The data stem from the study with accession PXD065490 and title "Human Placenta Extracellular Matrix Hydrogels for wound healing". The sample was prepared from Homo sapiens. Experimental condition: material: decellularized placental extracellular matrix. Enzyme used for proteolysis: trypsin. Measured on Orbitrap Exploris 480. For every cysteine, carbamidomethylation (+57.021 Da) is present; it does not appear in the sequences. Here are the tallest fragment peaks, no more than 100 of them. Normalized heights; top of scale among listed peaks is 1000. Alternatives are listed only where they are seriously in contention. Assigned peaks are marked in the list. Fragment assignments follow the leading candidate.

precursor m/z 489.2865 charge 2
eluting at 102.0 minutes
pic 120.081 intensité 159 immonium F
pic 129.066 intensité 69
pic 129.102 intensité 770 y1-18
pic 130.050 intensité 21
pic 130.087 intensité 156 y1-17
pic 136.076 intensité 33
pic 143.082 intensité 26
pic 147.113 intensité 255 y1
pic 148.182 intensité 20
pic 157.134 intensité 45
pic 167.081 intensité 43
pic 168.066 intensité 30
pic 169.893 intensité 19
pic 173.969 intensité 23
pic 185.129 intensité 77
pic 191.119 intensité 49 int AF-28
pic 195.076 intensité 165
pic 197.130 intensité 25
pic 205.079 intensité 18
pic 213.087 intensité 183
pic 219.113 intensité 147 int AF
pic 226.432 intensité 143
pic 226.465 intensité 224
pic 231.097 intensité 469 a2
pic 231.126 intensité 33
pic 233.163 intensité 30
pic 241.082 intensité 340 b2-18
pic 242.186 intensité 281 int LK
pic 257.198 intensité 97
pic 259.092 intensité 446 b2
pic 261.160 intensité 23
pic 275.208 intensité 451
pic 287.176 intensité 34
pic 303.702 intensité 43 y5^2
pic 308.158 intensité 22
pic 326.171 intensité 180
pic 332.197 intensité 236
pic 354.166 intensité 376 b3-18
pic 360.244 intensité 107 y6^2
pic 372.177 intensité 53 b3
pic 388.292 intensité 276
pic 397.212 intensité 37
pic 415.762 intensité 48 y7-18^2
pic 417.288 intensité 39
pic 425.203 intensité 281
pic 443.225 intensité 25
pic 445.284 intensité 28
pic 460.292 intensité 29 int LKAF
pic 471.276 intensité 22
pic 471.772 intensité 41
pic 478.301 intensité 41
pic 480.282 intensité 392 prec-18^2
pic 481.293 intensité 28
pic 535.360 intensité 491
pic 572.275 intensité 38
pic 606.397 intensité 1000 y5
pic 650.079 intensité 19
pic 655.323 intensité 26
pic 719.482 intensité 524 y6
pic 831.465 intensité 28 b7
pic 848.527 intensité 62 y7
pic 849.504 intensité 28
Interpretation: EEILKAFK
Certainty: 0.85
PTMs: none
Molecular formula: C46H76N10O13
Precursor mass error: -0.9 ppm
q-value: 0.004
Observed mass: 976.558 Da